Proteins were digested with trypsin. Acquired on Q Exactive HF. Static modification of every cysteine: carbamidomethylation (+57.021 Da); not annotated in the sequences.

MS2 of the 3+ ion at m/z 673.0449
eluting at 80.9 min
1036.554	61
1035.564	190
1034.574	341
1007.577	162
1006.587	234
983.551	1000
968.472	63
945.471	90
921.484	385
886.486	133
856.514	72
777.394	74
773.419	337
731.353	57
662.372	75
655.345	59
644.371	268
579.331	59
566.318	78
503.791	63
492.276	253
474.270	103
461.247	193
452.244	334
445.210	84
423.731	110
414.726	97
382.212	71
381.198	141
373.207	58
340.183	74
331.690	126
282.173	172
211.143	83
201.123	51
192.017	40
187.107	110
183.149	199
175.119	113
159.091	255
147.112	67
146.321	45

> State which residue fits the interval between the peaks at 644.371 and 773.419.
Observed 129.048, residue mass 129.043, matched to glutamate (E).

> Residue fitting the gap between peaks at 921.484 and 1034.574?
The residue mass of leucine or isoleucine (L/I) is 113.084, which matches the gap of 113.090.

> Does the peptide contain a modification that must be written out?
None to report.

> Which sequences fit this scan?
RSHPLATTGLPLEGIGIER (confidence 0.99)

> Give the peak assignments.
175.12 [y1+] | 183.15 [internal-PL-CO] | 211.14 [internal-PL] | 331.69 [b6++] | 340.18 [internal-PLE] | 373.21 [b7-H2O++] | 381.20 [b3+] | 382.21 [b7++] | 423.73 [b8-H2O++] | 452.24 [b9-H2O++] | 461.25 [b9++] | 474.27 [y4+] | 492.28 [y9++] | 566.32 [b11++] | 644.37 [y6+] | 662.37 [b6+] | 773.42 [y7+] | 886.49 [y8+] | 921.48 [b9+] | 983.55 [y9+] | 1034.57 [b10+]

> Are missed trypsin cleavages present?
Yes, 1: after R1.

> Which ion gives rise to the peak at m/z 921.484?
The peak at m/z 921.484 belongs to b9+, i.e. the first 9 residues (RSHPLATTG), charge 1+.